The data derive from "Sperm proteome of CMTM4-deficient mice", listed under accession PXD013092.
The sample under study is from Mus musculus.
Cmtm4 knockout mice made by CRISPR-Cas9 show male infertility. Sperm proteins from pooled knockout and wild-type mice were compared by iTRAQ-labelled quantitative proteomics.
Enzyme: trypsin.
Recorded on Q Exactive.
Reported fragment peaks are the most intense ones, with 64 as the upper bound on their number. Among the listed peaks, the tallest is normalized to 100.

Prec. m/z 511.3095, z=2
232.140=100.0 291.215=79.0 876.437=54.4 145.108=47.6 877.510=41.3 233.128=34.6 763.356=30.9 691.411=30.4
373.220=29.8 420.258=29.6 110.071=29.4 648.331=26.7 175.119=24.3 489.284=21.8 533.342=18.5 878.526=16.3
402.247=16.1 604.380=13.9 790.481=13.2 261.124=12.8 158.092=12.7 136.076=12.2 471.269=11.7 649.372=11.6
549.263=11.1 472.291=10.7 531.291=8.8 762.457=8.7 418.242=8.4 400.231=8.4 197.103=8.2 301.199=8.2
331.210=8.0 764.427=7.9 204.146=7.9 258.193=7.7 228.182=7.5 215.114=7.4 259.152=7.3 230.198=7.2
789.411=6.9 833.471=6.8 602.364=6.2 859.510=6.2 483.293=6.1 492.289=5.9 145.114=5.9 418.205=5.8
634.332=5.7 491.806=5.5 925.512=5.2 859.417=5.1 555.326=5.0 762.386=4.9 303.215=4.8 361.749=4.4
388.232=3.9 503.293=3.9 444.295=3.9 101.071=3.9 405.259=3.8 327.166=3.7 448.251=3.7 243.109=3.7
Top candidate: [+144.1021]-SVSALEK[+144.1021]
Certainty: near certain
Also possible: none
Mods: an iTRAQ 4-plex tag on the N-terminus and an iTRAQ 4-plex tag on K7; Formula: C39[13C]6H80N10[15N]2O14; Theoretical neutral mass: 1020.6059 Da; Precursor mass error: -1.4 ppm; Share of listed intensity explained: 44%; Residues whose order the peaks leave open: none
Peaks accounted for: b(1) = 232.140, y(1) = 291.215, intact tag = 145.108, y(5) = 691.411, y(2) = 420.258, b(4) = 489.284, y(3) = 533.342, y(2)-H2O = 402.247, y(4) = 604.380, y(6) = 790.481, b(4)-H2O = 471.269, b(3) = 418.242, b(3)-H2O = 400.231, b(2) = 331.210, a(1) = 204.146, b(5) = 602.364, a(2) = 303.215